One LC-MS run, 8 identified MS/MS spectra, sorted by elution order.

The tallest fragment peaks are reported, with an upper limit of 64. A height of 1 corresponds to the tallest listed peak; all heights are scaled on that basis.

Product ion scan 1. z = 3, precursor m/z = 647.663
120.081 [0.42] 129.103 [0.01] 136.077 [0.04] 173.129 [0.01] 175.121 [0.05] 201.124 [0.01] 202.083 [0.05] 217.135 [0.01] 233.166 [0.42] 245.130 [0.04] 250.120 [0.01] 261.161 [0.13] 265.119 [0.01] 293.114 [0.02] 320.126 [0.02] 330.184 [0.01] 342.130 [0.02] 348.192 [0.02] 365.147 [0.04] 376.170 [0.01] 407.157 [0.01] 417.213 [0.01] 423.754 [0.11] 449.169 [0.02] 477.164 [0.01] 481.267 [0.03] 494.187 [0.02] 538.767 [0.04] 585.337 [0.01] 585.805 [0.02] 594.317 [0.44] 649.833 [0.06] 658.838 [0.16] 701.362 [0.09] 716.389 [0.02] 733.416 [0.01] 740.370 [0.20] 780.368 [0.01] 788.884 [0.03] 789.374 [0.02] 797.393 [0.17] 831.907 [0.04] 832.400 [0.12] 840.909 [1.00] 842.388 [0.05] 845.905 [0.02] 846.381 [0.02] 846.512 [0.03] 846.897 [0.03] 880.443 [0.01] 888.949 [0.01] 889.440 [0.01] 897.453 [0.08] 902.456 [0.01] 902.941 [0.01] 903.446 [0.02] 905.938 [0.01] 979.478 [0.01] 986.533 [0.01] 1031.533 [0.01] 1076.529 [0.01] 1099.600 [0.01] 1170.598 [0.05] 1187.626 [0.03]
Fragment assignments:
y14²⁺	840.909
y10²⁺	594.317
F immonium	120.081
a2	233.166
y12²⁺	740.370
y13²⁺	797.393
y11²⁺	658.838
b2	261.161
y14-NH3²⁺	832.400
y7²⁺	423.754
y15²⁺	897.453
y11-H2O²⁺	649.833
y1	175.121
internal-SN	202.083
y10-NH3	1170.598
Y immonium	136.077
internal-SNY	365.147
y14-H2O²⁺	831.907
y8²⁺	481.267
y10	1187.626
y13-NH3²⁺	788.884
b3	348.192
internal-SNYE	494.187
internal-PED	342.130
y10-NH3²⁺	585.805
internal-YE	293.114
y6-NH3	716.389
internal-LS	201.124
b3-H2O	330.184
internal-NYE	407.157
internal-YE-CO	265.119
y6	733.416
internal-LS-CO	173.129
Plausible peptides:
1. FLSNYEPEDIMAVTRR (high, 99%)
Chemical formula: C85H133N23O27S
Monoisotopic mass: 1939.9462 Da
Bond coverage: 10 of 15
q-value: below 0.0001

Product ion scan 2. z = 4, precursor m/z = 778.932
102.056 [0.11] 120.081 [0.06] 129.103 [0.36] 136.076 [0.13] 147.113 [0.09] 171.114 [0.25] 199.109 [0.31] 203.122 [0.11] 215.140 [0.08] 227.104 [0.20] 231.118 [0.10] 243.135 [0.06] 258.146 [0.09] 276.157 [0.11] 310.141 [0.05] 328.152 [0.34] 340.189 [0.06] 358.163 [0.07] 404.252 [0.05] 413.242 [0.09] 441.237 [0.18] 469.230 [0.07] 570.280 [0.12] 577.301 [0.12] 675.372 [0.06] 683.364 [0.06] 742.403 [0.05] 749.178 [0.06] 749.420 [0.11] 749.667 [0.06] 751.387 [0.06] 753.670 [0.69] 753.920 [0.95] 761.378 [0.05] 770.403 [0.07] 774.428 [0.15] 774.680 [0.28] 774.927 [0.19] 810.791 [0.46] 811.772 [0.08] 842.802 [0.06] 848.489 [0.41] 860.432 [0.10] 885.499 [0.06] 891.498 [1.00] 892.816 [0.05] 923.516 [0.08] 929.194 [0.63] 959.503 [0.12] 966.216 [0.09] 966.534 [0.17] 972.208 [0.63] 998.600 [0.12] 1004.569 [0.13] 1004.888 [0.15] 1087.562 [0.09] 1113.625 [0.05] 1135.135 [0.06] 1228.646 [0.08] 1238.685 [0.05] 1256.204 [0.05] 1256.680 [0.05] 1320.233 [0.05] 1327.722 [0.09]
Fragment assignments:
y23³⁺	891.498
y26⁴⁺ isotope	753.920
y26⁴⁺	753.670
y24³⁺	929.194
y25³⁺	972.208
y21³⁺	810.791
y22³⁺	848.489
y1-H2O	129.103
b3	328.152
b2	199.109
p-NH3⁴⁺	774.680
a2	171.114
internal-PE	227.104
p-NH3⁴⁺ isotope	774.927
b4	441.237
p-H2O⁴⁺	774.428
Y immonium	136.076
b5	570.280
y2	276.157
E immonium	102.056
y1	147.113
a4	413.242
y2-H2O	258.146
internal-LT	215.140
internal-PEIE	469.230
internal-EI	243.135
internal-PEI	340.189
b6	683.364
b3-H2O	310.141
y3	404.252
Plausible peptides:
1. TPEIEIVAPIRDLNLTRTEEIAYAKEK (fairly high, 90%)
Chemical formula: C138H230N36O45
Monoisotopic mass: 3111.6816 Da
Bond coverage: 9 of 26
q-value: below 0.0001

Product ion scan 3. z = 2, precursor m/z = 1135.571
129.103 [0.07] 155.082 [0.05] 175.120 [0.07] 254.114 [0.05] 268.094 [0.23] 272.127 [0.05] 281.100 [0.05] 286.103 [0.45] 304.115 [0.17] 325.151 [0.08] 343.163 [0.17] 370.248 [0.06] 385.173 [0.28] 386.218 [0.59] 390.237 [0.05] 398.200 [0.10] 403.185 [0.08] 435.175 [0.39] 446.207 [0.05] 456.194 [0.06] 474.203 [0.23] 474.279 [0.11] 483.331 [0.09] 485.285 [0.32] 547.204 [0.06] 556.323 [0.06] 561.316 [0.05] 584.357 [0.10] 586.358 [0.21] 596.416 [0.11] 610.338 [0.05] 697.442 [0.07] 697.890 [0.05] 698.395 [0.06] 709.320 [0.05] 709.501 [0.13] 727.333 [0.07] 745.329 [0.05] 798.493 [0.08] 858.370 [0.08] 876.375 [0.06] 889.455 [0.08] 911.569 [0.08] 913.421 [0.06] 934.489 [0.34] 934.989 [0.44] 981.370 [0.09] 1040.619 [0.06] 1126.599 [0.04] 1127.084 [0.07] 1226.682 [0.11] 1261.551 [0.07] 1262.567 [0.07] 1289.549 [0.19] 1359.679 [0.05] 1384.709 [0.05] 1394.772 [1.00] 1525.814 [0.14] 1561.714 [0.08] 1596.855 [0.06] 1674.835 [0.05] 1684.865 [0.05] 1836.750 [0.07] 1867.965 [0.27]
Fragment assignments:
y13	1394.772
y3	386.218
b3-H2O	286.103
y18²⁺ isotope	934.989
y18²⁺	934.489
y4	485.285
b4-H2O	385.173
y18	1867.965
internal-PSSAM	474.203
internal-PSSA	343.163
b3	304.115
y14	1525.814
y11	1226.682
y5	584.357
b9-H2O	858.370
y8	911.569
y7	798.493
b4	403.185
b8-H2O	727.333
y6	697.442
y1	175.120
y9	1040.619
y13²⁺ isotope	698.395
b9	876.375
y15	1596.855
y13²⁺	697.890
b8	745.329
internal-PSS	272.127
internal-PSS-H2O	254.114
Plausible peptides:
1. DSTVPSSAMPAGEELTLVVPNR (high, 99%)
Chemical formula: C96H160N26O35S
Monoisotopic mass: 2269.1260 Da
Bond coverage: 14 of 21
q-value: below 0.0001
Likely interfering peptide: LRGAPDMGDMGGMPGMGGMPGMM(ox)/2 at m/z 1135.47, with b6 610.338, b9 913.421, y10 981.370, b13 1289.549

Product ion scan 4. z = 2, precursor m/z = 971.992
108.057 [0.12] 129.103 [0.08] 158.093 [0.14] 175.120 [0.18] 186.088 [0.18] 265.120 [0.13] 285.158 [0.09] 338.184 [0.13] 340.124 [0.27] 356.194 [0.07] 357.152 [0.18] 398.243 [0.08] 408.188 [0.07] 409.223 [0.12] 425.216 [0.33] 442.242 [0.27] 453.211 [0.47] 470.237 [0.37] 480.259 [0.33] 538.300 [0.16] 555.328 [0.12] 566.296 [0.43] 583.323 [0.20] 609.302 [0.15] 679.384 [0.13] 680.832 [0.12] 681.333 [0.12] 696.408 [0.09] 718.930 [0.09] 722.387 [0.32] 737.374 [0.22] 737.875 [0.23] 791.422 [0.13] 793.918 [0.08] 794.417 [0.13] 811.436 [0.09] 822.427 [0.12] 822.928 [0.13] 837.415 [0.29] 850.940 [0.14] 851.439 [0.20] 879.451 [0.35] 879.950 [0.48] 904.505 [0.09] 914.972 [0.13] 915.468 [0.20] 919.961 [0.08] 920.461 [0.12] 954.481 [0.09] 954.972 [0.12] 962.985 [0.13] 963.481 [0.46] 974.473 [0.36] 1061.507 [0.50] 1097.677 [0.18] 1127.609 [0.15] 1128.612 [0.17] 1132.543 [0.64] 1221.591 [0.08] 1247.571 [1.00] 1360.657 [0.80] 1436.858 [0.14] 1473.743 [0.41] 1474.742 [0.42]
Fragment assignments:
y11	1247.571
y12	1360.657
y10	1132.543
y9	1061.507
y17²⁺ isotope	879.950
b6-NH3	453.211
p-NH3²⁺	963.481
b7-NH3	566.296
y13 isotope	1474.742
y13	1473.743
b6	470.237
y8	974.473
y17²⁺	879.451
y4	480.259
y6	722.387
y7	837.415
a6	442.242
b5-NH3	340.124
y13²⁺ isotope	737.875
y13²⁺	737.374
b7	583.323
y18²⁺ isotope	915.468
y16²⁺ isotope	851.439
y1	175.120
b5	357.152
b2	186.088
y5	609.302
a2	158.093
y16²⁺	850.940
y15²⁺ isotope	822.928
y14²⁺ isotope	794.417
b8-NH3	679.384
y18²⁺	914.972
p-H2O²⁺	962.985
y2	338.184
y12²⁺ isotope	681.333
y12²⁺	680.832
y3	409.223
a7	555.328
y15²⁺	822.427
b9	811.436
internal-GGGL	285.158
b8	696.408
y14²⁺	793.918
b13	1221.591
Plausible peptides:
1. NAGGGLLLDASHDLEAAYR (high, 99%)
Chemical formula: C83H131N25O29
Monoisotopic mass: 1941.9545 Da
Bond coverage: 18 of 18
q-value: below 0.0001

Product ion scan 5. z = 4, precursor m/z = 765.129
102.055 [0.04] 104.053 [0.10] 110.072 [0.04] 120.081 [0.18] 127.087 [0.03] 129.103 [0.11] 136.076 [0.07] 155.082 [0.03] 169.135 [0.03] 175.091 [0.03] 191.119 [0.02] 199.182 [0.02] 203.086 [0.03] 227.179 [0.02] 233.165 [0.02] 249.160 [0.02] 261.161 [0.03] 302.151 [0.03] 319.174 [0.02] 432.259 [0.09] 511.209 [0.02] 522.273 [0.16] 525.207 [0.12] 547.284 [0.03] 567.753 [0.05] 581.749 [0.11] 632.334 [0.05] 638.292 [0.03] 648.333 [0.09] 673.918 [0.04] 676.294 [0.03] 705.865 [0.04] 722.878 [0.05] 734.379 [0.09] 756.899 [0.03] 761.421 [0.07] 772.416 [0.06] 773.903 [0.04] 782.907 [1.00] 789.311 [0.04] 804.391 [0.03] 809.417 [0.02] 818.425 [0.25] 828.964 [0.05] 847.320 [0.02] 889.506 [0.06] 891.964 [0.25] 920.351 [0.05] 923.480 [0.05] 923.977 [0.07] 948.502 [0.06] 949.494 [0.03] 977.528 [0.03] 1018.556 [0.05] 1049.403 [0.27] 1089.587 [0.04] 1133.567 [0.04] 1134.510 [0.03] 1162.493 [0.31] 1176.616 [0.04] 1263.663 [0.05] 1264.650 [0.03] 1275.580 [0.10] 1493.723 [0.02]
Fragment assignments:
y15²⁺	782.907
b10	1162.493
b9	1049.403
y17²⁺	891.964
y16²⁺	818.425
F immonium	120.081
y15³⁺	522.273
b9²⁺	525.207
b10²⁺	581.749
b11	1275.580
M immonium	104.053
y14²⁺	734.379
y6	648.333
y4	432.259
y7	761.421
y8	889.506
y18²⁺	948.502
y12	1263.663
y9	1018.556
y12²⁺	632.334
y15-H2O²⁺	773.903
y13²⁺	705.865
y11	1176.616
E immonium	102.055
y10	1089.587
internal-PG	155.082
b2	203.086
y3-NH3	302.151
b11²⁺	638.292
a2	175.091
y5	547.284
internal-PG-CO	127.087
internal-IF	261.161
internal-LI-CO	199.182
y3	319.174
internal-IF-CO	233.165
y16-H2O²⁺	809.417
internal-LI	227.179
y27²⁺	1493.723
Plausible peptides:
1. AMDDREAMELIFAPGFSSAEKITDISGR (high, 99%)
Chemical formula: C131H209N35O45S2
Monoisotopic mass: 3056.4583 Da
Bond coverage: 19 of 27
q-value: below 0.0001

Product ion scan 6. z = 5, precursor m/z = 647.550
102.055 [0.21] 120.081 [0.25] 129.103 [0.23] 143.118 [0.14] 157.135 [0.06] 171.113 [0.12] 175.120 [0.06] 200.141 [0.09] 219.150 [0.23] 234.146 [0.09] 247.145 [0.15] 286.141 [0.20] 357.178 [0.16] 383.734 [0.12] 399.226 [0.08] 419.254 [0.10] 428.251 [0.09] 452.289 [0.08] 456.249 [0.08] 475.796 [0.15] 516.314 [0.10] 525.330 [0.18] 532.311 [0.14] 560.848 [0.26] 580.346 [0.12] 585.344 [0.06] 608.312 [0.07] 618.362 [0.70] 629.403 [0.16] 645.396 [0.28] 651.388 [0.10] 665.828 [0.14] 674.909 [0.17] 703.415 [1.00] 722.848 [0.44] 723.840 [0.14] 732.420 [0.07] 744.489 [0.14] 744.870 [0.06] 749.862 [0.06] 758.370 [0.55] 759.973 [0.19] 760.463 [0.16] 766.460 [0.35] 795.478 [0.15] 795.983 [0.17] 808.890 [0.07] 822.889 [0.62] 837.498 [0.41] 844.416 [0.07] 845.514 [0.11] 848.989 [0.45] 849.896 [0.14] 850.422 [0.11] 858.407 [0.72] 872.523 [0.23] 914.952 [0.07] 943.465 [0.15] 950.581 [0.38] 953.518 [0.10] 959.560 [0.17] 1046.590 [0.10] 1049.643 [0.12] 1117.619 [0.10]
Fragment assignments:
y13²⁺	703.415
b16²⁺	858.407
y11²⁺	618.362
b15²⁺	822.889
b14²⁺	758.370
b13²⁺	722.848
y7	837.498
y8	950.581
y6	766.460
y10²⁺	560.848
E immonium	102.055
internal-GLD	286.141
y9²⁺	525.330
y15²⁺ isotope	795.983
y12²⁺	674.909
internal-GLDA	357.178
y5	629.403
y8²⁺	475.796
b18²⁺	943.465
y15²⁺	795.478
b16-NH3²⁺	849.896
internal-LG-CO	143.118
b12²⁺	665.828
y9	1049.643
y6²⁺	383.734
internal-LG	171.113
y7²⁺	419.254
y4	516.314
b4	428.251
b2	200.141
internal-LGLD	399.226
b11²⁺	608.312
b17²⁺	914.952
y1	175.120
b14-NH3²⁺	749.862
Plausible peptides:
1. AKLDSADNRLMDNAEALGLDAVLAHIEVLR (high, 99%)
Chemical formula: C138H233N41O46S
Monoisotopic mass: 3232.6874 Da
Bond coverage: 19 of 29
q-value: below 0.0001
Likely interfering peptide: VFPGALLQASSGAVLQAVSK/3 at m/z 648.37, with y2 234.146, b2 247.145, y5 532.311, b6 585.344, y6 645.396, y9 872.523, y10 959.560, y11 1046.590, y12 1117.619

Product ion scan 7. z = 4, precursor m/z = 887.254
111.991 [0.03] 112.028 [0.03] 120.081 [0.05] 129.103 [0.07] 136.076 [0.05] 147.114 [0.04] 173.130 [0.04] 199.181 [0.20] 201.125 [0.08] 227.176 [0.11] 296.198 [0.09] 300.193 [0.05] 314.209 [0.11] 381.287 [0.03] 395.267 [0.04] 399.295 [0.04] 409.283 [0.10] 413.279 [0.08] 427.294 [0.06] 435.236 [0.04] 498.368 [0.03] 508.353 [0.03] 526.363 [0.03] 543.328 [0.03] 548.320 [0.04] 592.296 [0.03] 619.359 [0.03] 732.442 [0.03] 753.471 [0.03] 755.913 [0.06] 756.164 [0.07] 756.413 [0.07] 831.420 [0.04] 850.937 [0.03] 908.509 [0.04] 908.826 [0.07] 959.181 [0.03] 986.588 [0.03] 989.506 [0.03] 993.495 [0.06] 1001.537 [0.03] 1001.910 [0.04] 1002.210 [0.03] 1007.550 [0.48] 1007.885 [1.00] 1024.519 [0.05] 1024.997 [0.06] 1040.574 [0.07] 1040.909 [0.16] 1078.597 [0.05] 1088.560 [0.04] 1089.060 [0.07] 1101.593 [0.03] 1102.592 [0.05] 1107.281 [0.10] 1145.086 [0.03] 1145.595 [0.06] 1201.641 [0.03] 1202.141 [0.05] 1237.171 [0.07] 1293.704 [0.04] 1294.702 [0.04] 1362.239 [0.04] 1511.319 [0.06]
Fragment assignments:
y28³⁺ isotope	1007.885
y28³⁺	1007.550
a2	199.181
y29³⁺ isotope	1040.909
b2	227.176
b3	314.209
y31³⁺	1107.281
b4-H2O	409.283
b3-H2O	296.198
internal-LSLV	413.279
y2-NH3	201.125
y23²⁺	1237.171
y29³⁺	1040.574
y20²⁺ isotope	1089.060
y1-H2O	129.103
b4	427.294
y19²⁺	1024.519
y22²⁺ isotope	1202.141
internal-SLV	300.193
F immonium	120.081
internal-PSIHI	548.320
y24²⁺	1293.704
y20²⁺	1088.560
internal-PSIH	435.236
y25²⁺	1362.239
y15²⁺	831.420
y1	147.114
y5	592.296
internal-PSIHIA	619.359
a5	498.368
b5-H2O	508.353
y22²⁺	1201.641
b5	526.363
Plausible peptides:
1. LLSLVPSIHIALLKADSIHATFASALRDMGWAK (fairly high, 90%)
Chemical formula: C163H265N43O43S
Monoisotopic mass: 3544.9592 Da
Bond coverage: 13 of 32
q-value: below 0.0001

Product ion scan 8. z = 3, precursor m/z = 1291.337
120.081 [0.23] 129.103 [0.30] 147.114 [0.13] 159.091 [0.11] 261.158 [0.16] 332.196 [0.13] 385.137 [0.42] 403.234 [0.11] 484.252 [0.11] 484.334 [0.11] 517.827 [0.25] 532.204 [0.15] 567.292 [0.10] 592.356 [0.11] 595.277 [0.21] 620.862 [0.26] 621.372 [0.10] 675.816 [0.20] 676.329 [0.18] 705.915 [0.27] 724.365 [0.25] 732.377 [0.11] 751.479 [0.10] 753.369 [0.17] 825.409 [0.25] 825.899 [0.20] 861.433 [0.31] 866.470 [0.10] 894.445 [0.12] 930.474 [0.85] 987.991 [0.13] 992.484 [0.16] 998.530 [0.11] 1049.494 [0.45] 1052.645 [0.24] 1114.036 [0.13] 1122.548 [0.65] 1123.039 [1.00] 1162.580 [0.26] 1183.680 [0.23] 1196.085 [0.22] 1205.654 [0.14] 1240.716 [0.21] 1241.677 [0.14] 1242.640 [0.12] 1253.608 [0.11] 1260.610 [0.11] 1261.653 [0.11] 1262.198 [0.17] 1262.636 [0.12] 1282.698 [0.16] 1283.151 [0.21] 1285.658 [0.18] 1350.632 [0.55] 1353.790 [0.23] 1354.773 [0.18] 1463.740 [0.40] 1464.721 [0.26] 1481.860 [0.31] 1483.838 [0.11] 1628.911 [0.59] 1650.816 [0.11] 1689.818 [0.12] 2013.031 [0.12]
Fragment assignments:
y17²⁺	930.474
y21²⁺	1122.548
b16	1628.911
y13	1350.632
y10	1049.494
internal-PGDD	385.137
y14	1463.740
y8	861.433
b15	1481.860
y1-H2O	129.103
b14²⁺	705.915
b12²⁺	620.862
y11	1162.580
y7	724.365
y15²⁺	825.409
b10-H2O²⁺	517.827
b10	1052.645
b11	1183.680
b13	1353.790
F immonium	120.081
y22²⁺	1196.085
internal-PGDDPL	595.277
b12	1240.716
y13²⁺	675.816
p-NH3³⁺	1285.658
y2	261.158
y9	992.484
y18²⁺	987.991
y3	332.196
y21-NH3²⁺	1114.036
y1	147.114
b20	2013.031
y4	403.234
b24²⁺	1261.653
b4	484.334
y14²⁺	732.377
b11²⁺	592.356
W immonium	159.091
b20-NH3²⁺	998.530
b7	751.479
Plausible peptides:
1. TLRIPVASTLMGLGAFPGDDPLWLGMLGMHGTYAANK (high, 99%)
Chemical formula: C175H275N45O48S3
Monoisotopic mass: 3870.9623 Da
Bond coverage: 23 of 36
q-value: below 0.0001

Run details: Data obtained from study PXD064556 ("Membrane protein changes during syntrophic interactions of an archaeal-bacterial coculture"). Species in the dataset: Nitratidesulfovibrio vulgaris str. Hildenborough and Methanococcus maripaludis S2. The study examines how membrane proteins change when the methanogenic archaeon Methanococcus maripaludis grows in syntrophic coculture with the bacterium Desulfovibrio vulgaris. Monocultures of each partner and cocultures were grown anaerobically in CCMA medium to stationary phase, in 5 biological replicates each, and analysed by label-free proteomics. Conditions of this sample: material: whole cells; medium: CCMA medium, anaerobic, 37 °C; time: stationary phase. Digestion protease: trypsin. Which instrument and fragmentation? Orbitrap Exploris 480 and HCD.